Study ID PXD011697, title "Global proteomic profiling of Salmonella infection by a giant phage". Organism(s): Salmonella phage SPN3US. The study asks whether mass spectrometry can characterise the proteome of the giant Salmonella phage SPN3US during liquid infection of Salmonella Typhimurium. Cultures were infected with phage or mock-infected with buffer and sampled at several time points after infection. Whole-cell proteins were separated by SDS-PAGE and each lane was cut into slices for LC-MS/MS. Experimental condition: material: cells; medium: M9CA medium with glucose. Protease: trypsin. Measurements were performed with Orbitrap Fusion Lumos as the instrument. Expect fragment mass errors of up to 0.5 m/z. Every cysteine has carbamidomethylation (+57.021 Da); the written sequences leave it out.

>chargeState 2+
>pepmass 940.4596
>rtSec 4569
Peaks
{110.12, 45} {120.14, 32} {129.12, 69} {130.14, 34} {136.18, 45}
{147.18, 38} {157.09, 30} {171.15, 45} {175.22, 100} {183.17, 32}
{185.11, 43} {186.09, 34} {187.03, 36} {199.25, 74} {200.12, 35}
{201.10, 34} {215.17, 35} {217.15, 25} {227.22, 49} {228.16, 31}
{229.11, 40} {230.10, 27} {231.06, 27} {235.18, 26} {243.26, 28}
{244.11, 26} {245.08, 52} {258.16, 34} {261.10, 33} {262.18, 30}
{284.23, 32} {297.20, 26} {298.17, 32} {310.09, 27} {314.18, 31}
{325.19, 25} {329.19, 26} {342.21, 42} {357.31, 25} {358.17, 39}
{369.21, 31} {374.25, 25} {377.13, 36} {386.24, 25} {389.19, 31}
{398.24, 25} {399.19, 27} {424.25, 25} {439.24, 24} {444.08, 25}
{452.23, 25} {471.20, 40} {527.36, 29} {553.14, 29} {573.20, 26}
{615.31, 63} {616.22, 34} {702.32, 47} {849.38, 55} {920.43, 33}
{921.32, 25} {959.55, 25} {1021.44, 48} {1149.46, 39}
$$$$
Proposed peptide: LLDEMEQTAFSPELTR
Posterior probability: 0.99
Mods: none; Molecular formula: C81H130N20O29S; Calculated mass: 1878.9033 Da; Precursor mass error: +0.7 ppm; Backbone bonds with an ion: 11 of 15; Measured neutral mass: 1878.905 Da
Assigned peaks: y1 at 175.22, y3 at 389.19, y5 at 615.31, y6 at 702.32, y7 at 849.38, y8 at 920.43, y9 at 1021.44, y10 at 1149.46, b2 at 227.22, b3 at 342.21, b4 at 471.20, y1-H2O at 157.09, a2 at 199.25, a3 at 314.18, imm. F at 120.14, y8 isotope at 921.32